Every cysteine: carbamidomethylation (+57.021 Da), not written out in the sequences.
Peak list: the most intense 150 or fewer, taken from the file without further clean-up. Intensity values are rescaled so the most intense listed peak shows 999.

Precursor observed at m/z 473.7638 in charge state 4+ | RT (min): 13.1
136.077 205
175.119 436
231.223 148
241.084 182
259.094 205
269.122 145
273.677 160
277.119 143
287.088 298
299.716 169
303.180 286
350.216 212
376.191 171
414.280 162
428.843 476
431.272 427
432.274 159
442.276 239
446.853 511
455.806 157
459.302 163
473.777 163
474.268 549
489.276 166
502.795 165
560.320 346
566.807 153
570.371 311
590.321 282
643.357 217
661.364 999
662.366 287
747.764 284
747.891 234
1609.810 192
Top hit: RALTKFEASQVTEKQR
Est. probability: 0.99
Alternative assignments: nothing close
Elemental formula: C81H138N26O26; Theoretical neutral mass: 1891.0276 Da; Precursor mass error: -0.8 ppm; Explained intensity: 47%; Cleavages seen: 8 of 15; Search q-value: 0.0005; Taxon: Saccharomyces cerevisiae; Observed mass: 1891.026 Da
Fragment ions: 175.119 is y1 | 277.119 is int FE | 303.180 is y2 | 350.216 is b6-H2O²⁺ | 414.280 is a4 | 431.272 is y3 | 432.274 is y3+i | 442.276 is b4 | 560.320 is y4 | 566.807 is b10²⁺ | 570.371 is b5 | 643.357 is y5-H2O | 661.364 is y5 | 662.366 is y5+i

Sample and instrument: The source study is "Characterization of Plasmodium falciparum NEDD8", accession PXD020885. Taxonomy: Saccharomyces cerevisiae. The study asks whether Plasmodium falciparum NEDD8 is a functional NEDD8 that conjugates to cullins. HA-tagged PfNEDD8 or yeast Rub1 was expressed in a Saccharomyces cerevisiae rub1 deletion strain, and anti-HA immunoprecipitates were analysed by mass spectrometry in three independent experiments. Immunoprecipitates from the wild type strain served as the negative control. Sample details: strain: BY4741; material: anti-HA immunoprecipitate of cell lysate; genotype: wild type; treatment: anti-HA immunoprecipitation; medium: YPD; extract: in-gel tryptic digest. Protease used: trypsin. MS/MS on Q Exactive HF, fragmentation by HCD.